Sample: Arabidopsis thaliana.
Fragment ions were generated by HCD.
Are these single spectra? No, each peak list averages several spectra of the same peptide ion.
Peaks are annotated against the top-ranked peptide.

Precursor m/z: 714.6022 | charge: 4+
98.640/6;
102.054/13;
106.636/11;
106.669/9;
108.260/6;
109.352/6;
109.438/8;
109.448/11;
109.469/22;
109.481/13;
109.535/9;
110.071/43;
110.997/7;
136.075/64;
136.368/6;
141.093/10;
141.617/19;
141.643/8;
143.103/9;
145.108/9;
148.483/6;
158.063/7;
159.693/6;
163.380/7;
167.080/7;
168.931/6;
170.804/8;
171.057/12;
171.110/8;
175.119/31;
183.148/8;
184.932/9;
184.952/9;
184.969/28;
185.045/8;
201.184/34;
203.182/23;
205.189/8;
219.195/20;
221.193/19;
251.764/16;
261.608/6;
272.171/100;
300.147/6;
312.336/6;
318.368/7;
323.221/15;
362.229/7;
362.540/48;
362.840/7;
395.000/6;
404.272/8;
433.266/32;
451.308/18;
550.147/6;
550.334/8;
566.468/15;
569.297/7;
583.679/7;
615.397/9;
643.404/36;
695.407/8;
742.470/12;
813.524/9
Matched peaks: 175.12: y1 +R; 272.17: y2 +P; 362.23: b1 +[iTRAQ8plex]-G; 433.27: b2 +A; 643.40: b4 +PI; 742.47: b5 +V; 813.52: b6 +A; 102.05: imm E; 110.07: imm H; 136.08: imm Y
Suggested sequence: [iTRAQ8plex]-GAPIVAEYLGGAVNC[Carbamidomethyl]DAHHMTDPR - good
Modifications: an iTRAQ 8-plex tag on the N-terminus and carbamidomethylation on C15; Intensity explained: 36%; Source protein: 3-oxoacyl-[acyl-carrier-protein] synthase I, chloroplastic (KAS1, P52410); Location: 311-334